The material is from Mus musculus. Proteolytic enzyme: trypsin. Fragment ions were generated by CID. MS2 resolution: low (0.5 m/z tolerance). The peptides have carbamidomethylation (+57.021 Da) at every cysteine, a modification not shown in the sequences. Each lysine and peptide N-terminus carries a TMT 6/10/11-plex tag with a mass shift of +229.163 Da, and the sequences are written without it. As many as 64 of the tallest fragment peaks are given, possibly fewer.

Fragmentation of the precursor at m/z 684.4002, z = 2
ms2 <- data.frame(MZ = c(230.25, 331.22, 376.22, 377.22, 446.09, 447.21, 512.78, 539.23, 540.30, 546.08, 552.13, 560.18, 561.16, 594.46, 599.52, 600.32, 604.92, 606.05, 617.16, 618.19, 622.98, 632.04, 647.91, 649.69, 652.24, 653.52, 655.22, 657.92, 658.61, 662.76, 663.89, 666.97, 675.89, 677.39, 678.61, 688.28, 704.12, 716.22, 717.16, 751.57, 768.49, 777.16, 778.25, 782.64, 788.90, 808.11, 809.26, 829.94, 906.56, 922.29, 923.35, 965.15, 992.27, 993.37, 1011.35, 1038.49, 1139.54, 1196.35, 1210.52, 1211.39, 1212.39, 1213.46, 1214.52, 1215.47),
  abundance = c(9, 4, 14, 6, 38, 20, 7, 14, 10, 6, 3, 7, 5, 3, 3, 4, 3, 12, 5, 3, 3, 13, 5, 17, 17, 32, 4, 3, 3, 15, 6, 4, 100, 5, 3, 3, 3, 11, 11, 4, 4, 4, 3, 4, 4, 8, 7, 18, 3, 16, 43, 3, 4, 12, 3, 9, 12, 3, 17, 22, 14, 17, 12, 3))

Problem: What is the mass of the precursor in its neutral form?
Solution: Using (m/z − 1.00728) × 2, the mass is 1366.786 Da.

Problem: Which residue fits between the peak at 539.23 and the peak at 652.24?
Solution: For a gap of 113.01, the match is leucine or isoleucine (L/I), with residue mass 113.08.

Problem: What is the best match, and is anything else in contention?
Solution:
1. TDNGVLYK (prob. 99%)

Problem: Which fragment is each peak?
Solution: 446.09 = b2+ | 652.24 = y3+ | 922.29 = y6+ | 376.22 = y1+ or y4++ | 539.23 = y2+ | 716.22 = b5+ | 560.18 = b3+ | 617.16 = b4+ | 992.27 = b7+ | 331.22 = b1+ | 688.28 = a5+

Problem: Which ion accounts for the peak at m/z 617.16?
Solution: Ion: b4+. m/z: 617.16. Corresponds to the first 4 residues (TDNG), charge 1+.

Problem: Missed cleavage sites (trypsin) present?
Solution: No missed cleavages.

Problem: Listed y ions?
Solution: y2, y3 and y6.

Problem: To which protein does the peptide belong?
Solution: Adenylate kinase isoenzyme 6 (Ak6, Q8VCP8), residues 97 to 104.